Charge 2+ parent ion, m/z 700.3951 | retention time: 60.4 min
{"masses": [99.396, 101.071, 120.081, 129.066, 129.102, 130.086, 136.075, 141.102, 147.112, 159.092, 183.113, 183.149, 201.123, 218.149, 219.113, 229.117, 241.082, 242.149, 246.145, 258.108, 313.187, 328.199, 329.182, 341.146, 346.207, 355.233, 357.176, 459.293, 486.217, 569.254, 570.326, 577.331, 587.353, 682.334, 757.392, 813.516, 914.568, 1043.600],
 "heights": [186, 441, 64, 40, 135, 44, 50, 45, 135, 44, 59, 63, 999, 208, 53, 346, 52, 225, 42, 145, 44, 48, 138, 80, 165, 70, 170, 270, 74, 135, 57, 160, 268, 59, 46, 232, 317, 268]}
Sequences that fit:
1) DLQETILQLQAK 99%
Modifications: none
Elemental formula: C61H106N16O21
Calculated monoisotopic mass: 1398.7718 Da
Precursor mass error: +2.7 ppm
Explained intensity: 86%
Cleavages seen: 9 of 11
Source protein: C2H2-type domain-containing protein (calcoco2.S, A0A974H054)
Protein positions: 139-150
Protein's organism: Xenopus laevis
Peak annotations: {"a2+": 201.12, "imm. Q": 101.07, "b2+": 229.12, "y8+": 914.57, "y4+": 459.29, "y9+": 1043.60, "y5+": 587.35, "y7+": 813.52, "internal LQ": 242.15, "y2+": 218.15, "b3+": 357.18, "y3+": 346.21, "y10-H2O++": 577.33, "internal QE": 258.11, "a3+": 329.18, "b5-H2O+": 569.25, "y1-H2O+": 129.10, "y1+": 147.11, "b4+": 486.22, "internal ILQ": 355.23, "b6-H2O+": 682.33, "y5-NH3+": 570.33, "y3-H2O+": 328.20, "internal LQA": 313.19, "y1-NH3+": 130.09}

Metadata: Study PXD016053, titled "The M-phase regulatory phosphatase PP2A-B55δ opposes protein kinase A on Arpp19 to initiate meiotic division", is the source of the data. Species sampled: Xenopus laevis. Protease for the digest: trypsin. Acquired on Q Exactive Plus.